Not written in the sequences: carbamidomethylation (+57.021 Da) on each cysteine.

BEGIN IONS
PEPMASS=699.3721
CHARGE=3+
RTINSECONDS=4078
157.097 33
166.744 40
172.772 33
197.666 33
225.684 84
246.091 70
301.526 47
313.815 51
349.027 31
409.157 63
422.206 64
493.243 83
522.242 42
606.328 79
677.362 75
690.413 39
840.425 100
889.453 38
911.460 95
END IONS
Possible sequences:
- MNYLASPPLVVAYALAGSMK, 90%
Theoretical neutral mass: 2095.0846 Da | Explained intensity: 61% | Backbone bonds with an ion: 9 of 19 | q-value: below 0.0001 | Organism: Streptomyces peucetius | Order not shown by the fragments: M1-N2, A5-V11, G17-K20
Identified fragments:
246.091 b2
409.157 b3
422.206 y4
493.243 y5
522.242 b4
606.328 y6
677.362 y7
840.425 y8
911.460 y9

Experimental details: The origin of the sample is Streptomyces peucetius subsp. caesius. The digestion used trypsin. Instrument used: Q Exactive HF. Fragmentation used: HCD.